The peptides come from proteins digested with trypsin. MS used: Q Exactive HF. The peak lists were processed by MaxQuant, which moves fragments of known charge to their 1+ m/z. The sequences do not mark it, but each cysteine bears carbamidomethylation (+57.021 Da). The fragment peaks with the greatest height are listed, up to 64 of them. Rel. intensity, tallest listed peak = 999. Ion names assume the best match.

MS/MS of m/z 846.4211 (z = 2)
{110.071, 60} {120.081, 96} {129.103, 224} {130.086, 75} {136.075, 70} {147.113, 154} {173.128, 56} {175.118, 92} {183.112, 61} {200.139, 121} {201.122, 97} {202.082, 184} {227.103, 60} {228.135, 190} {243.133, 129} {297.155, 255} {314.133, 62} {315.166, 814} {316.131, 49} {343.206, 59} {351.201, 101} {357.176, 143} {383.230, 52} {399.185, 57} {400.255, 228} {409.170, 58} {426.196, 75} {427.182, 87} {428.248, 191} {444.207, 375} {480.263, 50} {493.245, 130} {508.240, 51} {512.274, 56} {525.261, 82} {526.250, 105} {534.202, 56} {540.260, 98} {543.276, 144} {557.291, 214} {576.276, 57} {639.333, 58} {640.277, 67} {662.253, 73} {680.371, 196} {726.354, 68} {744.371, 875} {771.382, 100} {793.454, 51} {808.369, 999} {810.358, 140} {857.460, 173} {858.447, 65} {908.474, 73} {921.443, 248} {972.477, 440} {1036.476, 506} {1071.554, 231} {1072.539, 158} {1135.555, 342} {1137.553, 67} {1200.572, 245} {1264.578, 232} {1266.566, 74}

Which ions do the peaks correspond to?
y1 = 147.113, y4 = 493.245, y5 = 640.277, y7 = 808.369, y8 = 921.443, y9 = 1036.476, y10 = 1135.555, y11 = 1264.578, b2 = 201.122, b3 = 315.166, b4 = 428.248, b5 = 557.291, b7 = 771.382, y1-18 = 129.103, y1-17 = 130.086, y5-64 = 576.276, y7-64 = 744.371, y9-64 = 972.477, y10-64 = 1071.554, b2-18 = 183.112, b3-18 = 297.155, b5-17 = 540.260, b6-17 = 639.333, a2 = 173.128, a4 = 400.255, int(NL-28) = 200.139, int(SN) = 202.082, int(NL) = 228.135, int(LE) = 243.133, int(PAM(ox)) = 316.131, int(NLE) = 357.176, int(SNLE) = 444.207, int(PAM(ox)M(ox)A) = 534.202

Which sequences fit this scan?
ISNLEVDLPAM(ox)M(ox)AQK
P(correct): 99%